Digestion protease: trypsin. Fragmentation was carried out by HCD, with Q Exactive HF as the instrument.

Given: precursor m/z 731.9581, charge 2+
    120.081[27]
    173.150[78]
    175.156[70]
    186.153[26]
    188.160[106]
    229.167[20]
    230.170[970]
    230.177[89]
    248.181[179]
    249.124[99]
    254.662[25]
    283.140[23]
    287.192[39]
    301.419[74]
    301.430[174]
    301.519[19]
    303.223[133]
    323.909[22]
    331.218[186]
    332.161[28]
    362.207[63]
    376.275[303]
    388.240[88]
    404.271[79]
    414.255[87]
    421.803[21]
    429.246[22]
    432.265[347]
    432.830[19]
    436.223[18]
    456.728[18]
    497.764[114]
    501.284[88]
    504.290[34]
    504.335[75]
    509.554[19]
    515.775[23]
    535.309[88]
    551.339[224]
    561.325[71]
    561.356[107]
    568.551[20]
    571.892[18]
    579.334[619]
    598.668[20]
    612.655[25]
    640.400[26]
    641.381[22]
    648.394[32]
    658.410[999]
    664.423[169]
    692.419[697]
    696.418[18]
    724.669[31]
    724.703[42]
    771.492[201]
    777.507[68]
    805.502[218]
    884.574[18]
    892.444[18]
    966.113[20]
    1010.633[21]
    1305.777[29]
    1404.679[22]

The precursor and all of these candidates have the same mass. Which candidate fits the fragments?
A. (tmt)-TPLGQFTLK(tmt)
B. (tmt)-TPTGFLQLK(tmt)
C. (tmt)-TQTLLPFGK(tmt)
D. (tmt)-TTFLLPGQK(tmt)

D.

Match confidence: firm
Fragment ions: 120.081 [immonium F], 230.170 [cleaved tag], 249.124 [int TF], 283.140 [int PGQ], 303.223 [a1], 331.218 [b1], 362.207 [int TFL], 376.275 [y1], 404.271 [a2], 414.255 [b2-H2O], 432.265 [b2], 504.335 [y2], 551.339 [a3], 561.325 [b3-H2O], 561.356 [y3], 579.334 [b3], 640.400 [y4-H2O], 641.381 [y4-NH3], 658.410 [y4], 664.423 [a4], 692.419 [b4], 771.492 [y5], 777.507 [a5], 805.502 [b5], 884.574 [y6]